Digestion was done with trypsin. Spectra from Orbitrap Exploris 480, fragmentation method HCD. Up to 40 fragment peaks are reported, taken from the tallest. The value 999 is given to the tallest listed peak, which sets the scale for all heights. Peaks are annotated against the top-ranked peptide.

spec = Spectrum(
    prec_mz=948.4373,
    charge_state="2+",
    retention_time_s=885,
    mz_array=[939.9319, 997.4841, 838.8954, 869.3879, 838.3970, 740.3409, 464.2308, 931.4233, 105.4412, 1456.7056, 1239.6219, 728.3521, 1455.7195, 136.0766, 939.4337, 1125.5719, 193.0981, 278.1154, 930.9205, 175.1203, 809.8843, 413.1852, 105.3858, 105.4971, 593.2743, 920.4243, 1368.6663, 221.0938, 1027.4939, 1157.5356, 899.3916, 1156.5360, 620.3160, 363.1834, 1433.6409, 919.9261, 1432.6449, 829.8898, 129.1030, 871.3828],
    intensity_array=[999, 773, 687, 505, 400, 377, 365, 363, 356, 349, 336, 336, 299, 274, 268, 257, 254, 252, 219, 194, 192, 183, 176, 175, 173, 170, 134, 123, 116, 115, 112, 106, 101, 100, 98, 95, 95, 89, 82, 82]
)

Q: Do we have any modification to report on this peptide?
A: None to report.

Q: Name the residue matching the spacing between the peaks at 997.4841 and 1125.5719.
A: Subtraction gives 128.0878, which matches the residue mass of lysine (K) (128.0950).

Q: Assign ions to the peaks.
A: y1+ at 175.1203 | y3+ at 363.1834 | y4+ at 464.2308 | y5+ at 593.2743 | y6+ at 740.3409 | y7+ at 869.3879 | y8+ at 997.4841 | y9+ at 1125.5719 | y10+ at 1239.6219 | y10++ at 620.3160 | y11+ at 1368.6663 | y12++ at 728.3521 | y13++ at 809.8843 | y14++ at 838.3970 | y15++ at 919.9261 | b2+ at 221.0938 | b3+ at 278.1154 | b8+ at 899.3916 | b9+ at 1027.4939 | b10+ at 1156.5360 | b12+ at 1432.6449 | y14-NH3++ at 829.8898 | a2+ at 193.0981 | precursor-H2O++ at 939.4337 | precursor-NH3++ at 939.9319 | imm(Y) at 136.0766 | y14++ isotope at 838.8954 | y15++ isotope at 920.4243 | b10+ isotope at 1157.5356 | b12+ isotope at 1433.6409

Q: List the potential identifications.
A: GYGYSENKKEFETGMR
Match probability: 99%

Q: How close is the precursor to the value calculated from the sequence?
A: The computed m/z is 948.4333; the error is therefore +4.3 ppm.